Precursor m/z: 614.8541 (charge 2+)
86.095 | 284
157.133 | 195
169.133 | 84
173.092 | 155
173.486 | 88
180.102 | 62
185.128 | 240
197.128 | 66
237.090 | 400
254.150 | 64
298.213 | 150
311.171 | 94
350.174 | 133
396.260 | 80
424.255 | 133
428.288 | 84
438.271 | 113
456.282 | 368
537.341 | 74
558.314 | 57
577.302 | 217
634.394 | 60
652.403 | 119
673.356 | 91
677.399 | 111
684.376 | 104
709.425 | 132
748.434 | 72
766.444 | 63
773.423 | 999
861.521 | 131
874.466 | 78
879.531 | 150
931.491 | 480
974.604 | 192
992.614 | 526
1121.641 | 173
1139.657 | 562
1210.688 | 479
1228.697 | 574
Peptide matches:
1. ALLGTPVGGLLM[+15.9949]A	99%
Mods: oxidation on M12; Elemental formula: C55H97N13O16S; Precursor error: +3.2 ppm; Bonds covered: 10 of 12; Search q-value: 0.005; Source protein: Complex I assembly factor TIMMDC1, mitochondrial (TIMMDC1, Q9NPL8); Species: Homo sapiens; Order not shown by the fragments: A1-L2, P6-V7
Annotation: 773.42 [y8], 1228.70 [prec], 1139.66 [b12], 992.61 [b11], 931.49 [y10], 237.09 [y2], 456.28 [b5], 86.10 [imm. L/I], 185.13 [b2], 577.30 [y6], 157.13 [a2], 974.60 [b11-18], 1121.64 [b12-18], 173.09 [y2-64], 298.21 [b3], 879.53 [b10], 350.17 [y3], 424.26 [internal PVGGL], 709.43 [b8], 861.52 [b10-18], 652.40 [b7], 438.27 [b5-18], 311.17 [internal PVGG], 428.29 [a5], 169.13 [internal PV-28], 874.47 [y9], 537.34 [internal PVGGLL], 748.43 [b9-18], 197.13 [internal PV], 254.15 [internal PVG], 766.44 [b9], 634.39 [b7-18]

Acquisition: organism=Homo sapiens. Sample details: run type: fraction series; strain: SK-N-MC expressing HLA-A*02:01; material: cells; health: Ewing sarcoma; treatment: untreated; extract: HLA class I peptides (bb7.2 immunoprecipitation); fraction: 1. The samples were not digested with a protease. Note that the instrument was Orbitrap Fusion.